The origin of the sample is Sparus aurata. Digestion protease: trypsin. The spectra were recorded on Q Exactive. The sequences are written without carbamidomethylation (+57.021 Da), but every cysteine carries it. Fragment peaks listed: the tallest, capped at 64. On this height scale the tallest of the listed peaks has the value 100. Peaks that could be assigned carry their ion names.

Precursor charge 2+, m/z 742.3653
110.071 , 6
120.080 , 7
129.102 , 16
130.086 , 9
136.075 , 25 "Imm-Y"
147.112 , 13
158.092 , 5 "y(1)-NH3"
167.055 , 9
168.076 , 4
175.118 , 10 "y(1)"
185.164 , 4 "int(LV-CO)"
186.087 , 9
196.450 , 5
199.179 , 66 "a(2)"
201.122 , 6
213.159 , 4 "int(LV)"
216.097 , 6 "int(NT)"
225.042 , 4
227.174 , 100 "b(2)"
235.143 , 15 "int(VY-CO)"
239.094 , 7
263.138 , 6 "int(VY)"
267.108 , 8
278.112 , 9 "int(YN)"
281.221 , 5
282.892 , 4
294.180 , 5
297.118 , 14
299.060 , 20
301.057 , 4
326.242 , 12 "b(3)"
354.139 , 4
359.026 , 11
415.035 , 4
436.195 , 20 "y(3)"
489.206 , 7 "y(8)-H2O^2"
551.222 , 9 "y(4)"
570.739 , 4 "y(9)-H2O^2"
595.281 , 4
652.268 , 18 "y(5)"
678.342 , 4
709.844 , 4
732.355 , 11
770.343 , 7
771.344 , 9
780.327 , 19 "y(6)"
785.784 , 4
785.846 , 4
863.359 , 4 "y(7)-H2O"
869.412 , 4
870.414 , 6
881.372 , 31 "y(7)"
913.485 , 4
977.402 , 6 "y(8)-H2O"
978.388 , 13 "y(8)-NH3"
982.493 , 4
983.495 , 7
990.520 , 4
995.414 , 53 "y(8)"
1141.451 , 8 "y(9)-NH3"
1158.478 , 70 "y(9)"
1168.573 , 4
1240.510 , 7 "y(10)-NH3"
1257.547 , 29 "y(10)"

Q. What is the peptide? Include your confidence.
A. LLVYNTQTDTCR (0.99)

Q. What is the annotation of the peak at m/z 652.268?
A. m/z 652.268 is y(5): the last 5 residues (TDTCR), charge 1+.

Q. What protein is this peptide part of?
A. Golgi reassembly stacking protein 1a (GORASP1, A0A671Y6Z9), residues 163 to 174.

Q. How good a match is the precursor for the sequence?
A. By calculation the m/z is 742.3641, which means an error of +1.6 ppm.